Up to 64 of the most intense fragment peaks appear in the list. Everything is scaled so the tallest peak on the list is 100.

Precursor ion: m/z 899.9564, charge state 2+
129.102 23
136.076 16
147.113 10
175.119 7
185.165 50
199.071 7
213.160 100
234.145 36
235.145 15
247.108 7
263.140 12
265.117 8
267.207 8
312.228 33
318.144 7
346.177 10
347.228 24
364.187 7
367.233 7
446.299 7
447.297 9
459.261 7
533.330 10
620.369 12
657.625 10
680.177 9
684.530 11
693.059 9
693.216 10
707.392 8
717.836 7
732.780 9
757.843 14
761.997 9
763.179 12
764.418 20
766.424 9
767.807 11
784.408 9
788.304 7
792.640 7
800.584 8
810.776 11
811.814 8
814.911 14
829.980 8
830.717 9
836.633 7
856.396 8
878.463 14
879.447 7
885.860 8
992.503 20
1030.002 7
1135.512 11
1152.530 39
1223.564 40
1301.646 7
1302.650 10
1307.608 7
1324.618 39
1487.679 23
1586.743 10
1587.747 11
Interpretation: IVVYTAC[+57.0215]NNGSSSVISK
P(correct): 99%
Modified residues: carbamidomethylation on C7; Formula: C76H127N21O27S; Monoisotopic mass: 1797.8931 Da; Precursor error: +2.9 ppm; Share of listed intensity explained: 66%; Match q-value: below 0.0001; Source protein: E3 ubiquitin-protein ligase MYCBP2 (MYCBP2, O75592); Protein positions: 639-655; Taxon: Homo sapiens; Precursor neutral mass: 1797.898 Da; Residues the ladder does not order: I1-V2
Assigned peaks: y1-H2O (129.102), imm(Y) (136.076), y1 (147.113), a2 (185.165), b2 (213.160), y2 (234.145), int. VY-CO (235.145), int. YT-H2O (247.108), int. VY (263.140), int. YT (265.117), b3 (312.228), int. VYT-H2O (346.177), y3 (347.228), int. VYT (364.187), y4 (446.299), y5 (533.330), y6 (620.369), y7 (707.392), y8 (764.418), y9 (878.463), y10 (992.503), y11-NH3 (1135.512), y11 (1152.530), y12 (1223.564), y13 (1324.618), y14 (1487.679), y15 (1586.743), y15 isotope (1587.747)

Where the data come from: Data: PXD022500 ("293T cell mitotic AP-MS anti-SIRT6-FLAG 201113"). The analysed material came from Homo sapiens. Conditions of this sample: strain: HEK293T; material: cells; treatment: paclitaxel (mitotic arrest); time: mitosis; medium: DMEM with 10% fetal bovine serum; extract: anti-FLAG immunoprecipitation, in-gel digest. Enzymatic digestion was performed using trypsin. Setup: Q Exactive HF, HCD.